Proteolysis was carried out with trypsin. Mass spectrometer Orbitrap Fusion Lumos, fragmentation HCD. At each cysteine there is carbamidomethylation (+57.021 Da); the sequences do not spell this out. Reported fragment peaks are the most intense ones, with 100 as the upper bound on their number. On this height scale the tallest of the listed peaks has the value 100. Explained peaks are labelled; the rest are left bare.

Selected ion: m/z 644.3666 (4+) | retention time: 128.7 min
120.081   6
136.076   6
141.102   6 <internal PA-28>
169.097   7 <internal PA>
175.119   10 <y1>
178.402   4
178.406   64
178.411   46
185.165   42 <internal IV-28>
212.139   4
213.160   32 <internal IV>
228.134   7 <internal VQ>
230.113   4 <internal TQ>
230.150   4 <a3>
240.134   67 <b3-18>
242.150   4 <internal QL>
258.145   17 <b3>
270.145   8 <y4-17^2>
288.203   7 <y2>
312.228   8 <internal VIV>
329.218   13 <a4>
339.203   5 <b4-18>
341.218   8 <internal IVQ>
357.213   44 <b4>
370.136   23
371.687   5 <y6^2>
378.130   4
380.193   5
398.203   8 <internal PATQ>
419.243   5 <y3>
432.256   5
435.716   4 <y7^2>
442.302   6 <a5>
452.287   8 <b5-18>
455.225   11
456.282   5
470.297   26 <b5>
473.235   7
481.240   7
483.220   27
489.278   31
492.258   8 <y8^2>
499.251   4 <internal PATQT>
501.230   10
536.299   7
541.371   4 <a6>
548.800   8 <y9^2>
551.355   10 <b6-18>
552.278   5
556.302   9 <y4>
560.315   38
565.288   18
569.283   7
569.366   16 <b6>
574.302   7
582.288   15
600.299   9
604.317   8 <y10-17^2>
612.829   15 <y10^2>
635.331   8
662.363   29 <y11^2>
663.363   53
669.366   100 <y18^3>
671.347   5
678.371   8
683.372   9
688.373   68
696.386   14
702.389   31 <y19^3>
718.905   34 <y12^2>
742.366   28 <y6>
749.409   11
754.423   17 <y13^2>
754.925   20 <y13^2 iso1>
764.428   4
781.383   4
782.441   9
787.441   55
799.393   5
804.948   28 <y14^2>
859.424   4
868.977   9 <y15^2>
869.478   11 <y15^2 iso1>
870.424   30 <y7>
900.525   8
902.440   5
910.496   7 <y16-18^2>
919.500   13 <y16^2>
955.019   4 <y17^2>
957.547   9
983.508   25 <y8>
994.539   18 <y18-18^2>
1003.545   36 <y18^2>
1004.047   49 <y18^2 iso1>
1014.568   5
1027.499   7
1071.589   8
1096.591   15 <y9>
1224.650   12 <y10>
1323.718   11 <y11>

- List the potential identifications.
  GSIVIVPATQTAIVQLLQGEHMLR 99%

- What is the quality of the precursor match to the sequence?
  The m/z calculates to 644.3664, so the error is +0.4 ppm.